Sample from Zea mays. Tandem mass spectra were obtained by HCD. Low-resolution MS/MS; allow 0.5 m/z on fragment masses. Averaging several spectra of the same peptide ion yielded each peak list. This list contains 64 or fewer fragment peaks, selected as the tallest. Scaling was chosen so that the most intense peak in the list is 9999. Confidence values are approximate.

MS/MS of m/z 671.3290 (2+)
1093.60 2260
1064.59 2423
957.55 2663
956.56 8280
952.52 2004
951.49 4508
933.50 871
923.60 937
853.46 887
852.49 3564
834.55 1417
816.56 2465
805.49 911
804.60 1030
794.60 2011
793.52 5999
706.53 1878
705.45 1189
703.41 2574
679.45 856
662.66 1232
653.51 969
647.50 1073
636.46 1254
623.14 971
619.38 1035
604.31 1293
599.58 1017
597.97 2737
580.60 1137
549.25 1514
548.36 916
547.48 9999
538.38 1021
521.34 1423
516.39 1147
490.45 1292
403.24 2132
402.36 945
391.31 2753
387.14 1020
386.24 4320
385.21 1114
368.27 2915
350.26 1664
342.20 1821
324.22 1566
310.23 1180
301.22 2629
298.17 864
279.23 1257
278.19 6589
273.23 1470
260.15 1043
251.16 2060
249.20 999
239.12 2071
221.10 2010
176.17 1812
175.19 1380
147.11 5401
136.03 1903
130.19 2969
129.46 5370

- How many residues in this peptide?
  The peptide is 11 residues long.

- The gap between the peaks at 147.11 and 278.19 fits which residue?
  The residue mass of methionine (M) is 131.04, which matches the gap of 131.08.

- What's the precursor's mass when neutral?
  1340.643 Da, found by subtracting 1.00728 from the m/z and multiplying the difference by 2.

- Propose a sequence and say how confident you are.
  FTHYSSEVIMK - 0.99

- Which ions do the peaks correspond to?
  130.19: y1-17, 136.03: Y immonium, 147.11: y1, 221.10: a2, 249.20: b2, 260.15: y2-18, 278.19: y2, 368.27: b3-18, 386.24: b3, 387.14: b3 13C, 391.31: y3, 490.45: y4, 521.34: a4, 547.48: y9(2+), 549.25: b4, 597.97: y10(2+), 619.38: y5, 636.46: b5, 662.66: prec-18(2+), 705.45: b6-18, 706.53: y6, 793.52: y7, 794.60: y7 13C, 852.49: b7, 853.46: b7 13C, 933.50: b8-18, 951.49: b8, 952.52: b8 13C, 956.56: y8, 957.55: y8 13C, 1064.59: b9, 1093.60: y9

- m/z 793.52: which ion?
  m/z 793.52 is due to y7, that is, the last 7 residues (SSEVIMK), charge 1+.

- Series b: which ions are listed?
  b2, b3, b4, b5, b7, b8 and b9.

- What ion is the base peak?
  m/z 547.48 represents y9(2+), namely the last 9 residues (HYSSEVIMK), charge 2+.